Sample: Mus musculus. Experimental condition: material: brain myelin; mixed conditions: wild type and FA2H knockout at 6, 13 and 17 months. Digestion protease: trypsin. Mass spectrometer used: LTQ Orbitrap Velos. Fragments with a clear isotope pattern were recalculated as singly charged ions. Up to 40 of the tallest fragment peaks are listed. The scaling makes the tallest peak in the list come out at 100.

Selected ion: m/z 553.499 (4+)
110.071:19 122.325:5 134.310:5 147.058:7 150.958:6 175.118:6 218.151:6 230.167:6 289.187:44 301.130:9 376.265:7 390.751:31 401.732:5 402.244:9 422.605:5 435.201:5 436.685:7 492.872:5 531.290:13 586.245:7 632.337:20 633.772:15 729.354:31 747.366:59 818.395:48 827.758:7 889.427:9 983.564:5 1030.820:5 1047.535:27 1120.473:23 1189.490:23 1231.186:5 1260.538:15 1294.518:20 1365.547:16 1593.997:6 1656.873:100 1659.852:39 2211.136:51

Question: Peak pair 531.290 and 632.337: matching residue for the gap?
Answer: The spacing comes out at 101.047. That corresponds to threonine (T), residue mass 101.048.

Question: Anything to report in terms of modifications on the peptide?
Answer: Yes, list propionamide on C3 and propionamide on C9.

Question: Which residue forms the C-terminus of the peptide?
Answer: R, that is, arginine.

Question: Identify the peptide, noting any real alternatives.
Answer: HYC[Propionamide]YPHFTC[Propionamide]AVDTENIR
Confidence in the match: 99%
Could also be: -

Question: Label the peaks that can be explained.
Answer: 110.07 immonium H | 175.12 y1 | 301.13 b2 | 402.24 y3 | 436.69 b6^2 | 531.29 y4 | 632.34 y5 | 729.35 y6-18 | 747.37 y6 | 1120.47 b8 | 1294.52 b9 | 1365.55 b10

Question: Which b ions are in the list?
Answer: b2, b6, b8, b9 and b10.

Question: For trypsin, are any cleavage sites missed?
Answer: The peptide contains none.

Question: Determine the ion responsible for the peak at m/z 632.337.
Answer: m/z 632.337 corresponds to y5, i.e. the last 5 residues (TENIR), charge 1+.

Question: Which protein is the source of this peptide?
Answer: Guanine nucleotide-binding protein G(s) subunit alpha isoforms XLas (Gnas, Q6R0H7), residues 1096 to 1112 (not unique: other genes encoding it, 1).